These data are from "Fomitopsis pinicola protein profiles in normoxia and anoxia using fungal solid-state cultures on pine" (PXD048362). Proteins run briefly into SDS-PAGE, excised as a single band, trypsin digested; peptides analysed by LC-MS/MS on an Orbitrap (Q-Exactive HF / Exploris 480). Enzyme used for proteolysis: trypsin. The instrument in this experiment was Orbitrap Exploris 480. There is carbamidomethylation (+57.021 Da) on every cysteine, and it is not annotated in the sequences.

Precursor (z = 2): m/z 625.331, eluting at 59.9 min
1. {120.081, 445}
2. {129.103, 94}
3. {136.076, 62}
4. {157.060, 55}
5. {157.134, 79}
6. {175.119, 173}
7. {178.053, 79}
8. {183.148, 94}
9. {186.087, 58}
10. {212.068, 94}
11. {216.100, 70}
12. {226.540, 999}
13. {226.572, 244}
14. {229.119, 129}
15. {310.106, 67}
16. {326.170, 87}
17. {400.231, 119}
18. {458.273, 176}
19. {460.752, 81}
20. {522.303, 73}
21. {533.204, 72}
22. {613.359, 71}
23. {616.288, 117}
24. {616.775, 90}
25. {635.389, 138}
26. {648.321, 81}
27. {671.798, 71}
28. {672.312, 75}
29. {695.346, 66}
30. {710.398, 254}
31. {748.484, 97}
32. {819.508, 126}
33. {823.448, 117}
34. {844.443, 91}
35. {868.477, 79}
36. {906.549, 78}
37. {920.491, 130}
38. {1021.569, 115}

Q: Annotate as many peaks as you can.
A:
y1 175.119
y4 522.303
y5 635.389
y7 819.508
y8 906.549
y9 1021.569
b2-NH3 212.068
imm F 120.081

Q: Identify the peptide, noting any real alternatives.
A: NNDSAIIFTVR
Est. probability: 99%